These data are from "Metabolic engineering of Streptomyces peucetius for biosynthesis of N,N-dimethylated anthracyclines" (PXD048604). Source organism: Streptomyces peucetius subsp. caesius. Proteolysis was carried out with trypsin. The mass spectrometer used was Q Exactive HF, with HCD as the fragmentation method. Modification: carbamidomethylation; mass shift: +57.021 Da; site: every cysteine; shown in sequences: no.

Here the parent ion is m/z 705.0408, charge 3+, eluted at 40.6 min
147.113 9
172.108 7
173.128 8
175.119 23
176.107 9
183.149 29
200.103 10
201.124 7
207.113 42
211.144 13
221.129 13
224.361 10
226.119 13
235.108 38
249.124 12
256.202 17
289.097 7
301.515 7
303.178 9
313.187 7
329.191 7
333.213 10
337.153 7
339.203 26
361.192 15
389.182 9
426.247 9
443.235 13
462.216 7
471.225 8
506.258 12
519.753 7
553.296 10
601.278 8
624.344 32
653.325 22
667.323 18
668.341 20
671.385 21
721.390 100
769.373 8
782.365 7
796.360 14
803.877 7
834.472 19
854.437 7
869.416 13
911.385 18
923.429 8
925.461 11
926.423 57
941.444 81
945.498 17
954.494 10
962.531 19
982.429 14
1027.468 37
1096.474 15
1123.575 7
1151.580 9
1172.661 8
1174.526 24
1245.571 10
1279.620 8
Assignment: TARNPQTGDPIQIPAGYSVK (very strong)
Modifications: none; Molecular formula: C92H149N27O30; Share of listed intensity explained: 43%; Cleavages seen: 12 of 19; From protein: HU family DNA-binding protein (OGH68_13450, A0ABY6I5X0); Organism: Streptomyces peucetius; Precursor neutral mass: 2112.101 Da; Order not shown by the fragments: T1-R3, P5-Q6, T7-D9, G16-Y17, S18-V19
Peaks accounted for: 147.113 -> y1, 226.119 -> internal PAG, 329.191 -> b3, 333.213 -> y3, 339.203 -> internal PIQ, 361.192 -> y7^2+, 389.182 -> internal PAGY, 443.235 -> b4, 462.216 -> b9-H2O^2+, 471.225 -> b9^2+, 519.753 -> b10^2+, 553.296 -> y5, 624.344 -> y6, 668.341 -> b6, 721.390 -> y7, 834.472 -> y8, 923.429 -> b9-H2O, 925.461 -> b18-H2O^2+, 941.444 -> b9, 945.498 -> y9-NH3, 962.531 -> y9, 1151.580 -> b11, 1172.661 -> y11, 1279.620 -> b12
Probable co-eluting peptide: YAFTGSEFTTER, 2+, precursor 704.82. Ions: 175.119 -> y1, 235.108 -> b2, 506.258 -> y4, 653.325 -> y5, 782.365 -> y6, 926.423 -> y8, 1027.468 -> y9, 1245.571 -> y11